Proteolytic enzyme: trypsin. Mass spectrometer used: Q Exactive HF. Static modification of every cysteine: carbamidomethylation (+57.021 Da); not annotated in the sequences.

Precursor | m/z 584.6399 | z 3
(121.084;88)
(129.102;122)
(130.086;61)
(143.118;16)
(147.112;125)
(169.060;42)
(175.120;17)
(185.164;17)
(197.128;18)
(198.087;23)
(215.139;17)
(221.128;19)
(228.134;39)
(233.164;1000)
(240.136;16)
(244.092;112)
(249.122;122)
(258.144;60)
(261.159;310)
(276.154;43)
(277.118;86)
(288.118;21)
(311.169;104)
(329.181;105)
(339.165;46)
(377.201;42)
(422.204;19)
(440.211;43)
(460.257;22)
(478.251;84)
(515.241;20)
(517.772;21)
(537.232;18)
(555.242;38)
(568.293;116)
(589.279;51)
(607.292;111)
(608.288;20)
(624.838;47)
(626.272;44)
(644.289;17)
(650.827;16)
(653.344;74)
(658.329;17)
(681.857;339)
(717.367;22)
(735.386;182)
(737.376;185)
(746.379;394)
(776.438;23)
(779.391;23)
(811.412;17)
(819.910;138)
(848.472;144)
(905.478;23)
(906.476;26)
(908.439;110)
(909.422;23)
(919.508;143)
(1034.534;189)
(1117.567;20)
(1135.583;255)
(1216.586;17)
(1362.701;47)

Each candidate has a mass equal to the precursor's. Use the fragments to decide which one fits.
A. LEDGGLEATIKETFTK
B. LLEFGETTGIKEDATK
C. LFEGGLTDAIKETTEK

Answer: C
Tally of matched b and y ions: 2 for A, 3 for B and 20 for C.

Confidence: near certain, 99%
Peak labels: 129.102 y1-H2O; 130.086 y1-NH3; 147.112 y1; 197.128 internal LT-H2O; 215.139 internal LT; 228.134 internal GGL; 233.164 a2; 244.092 internal EGG; 249.122 internal FE-CO; 258.144 y2-H2O; 261.159 b2; 276.154 y2; 277.118 internal FE; 288.118 internal TDA; 329.181 internal GGLT; 377.201 y3; 460.257 y8²⁺; 478.251 y4; 517.772 y9²⁺; 568.293 y10²⁺; 589.279 y5-H2O; 607.292 y5; 624.838 y11²⁺; 653.344 y12²⁺; 681.857 y13²⁺; 717.367 y6-H2O; 735.386 y6; 737.376 y14-H2O²⁺; 746.379 y14²⁺; 819.910 y15²⁺; 848.472 y7; 919.508 y8; 1034.534 y9; 1117.567 y10-H2O; 1135.583 y10; 1362.701 y13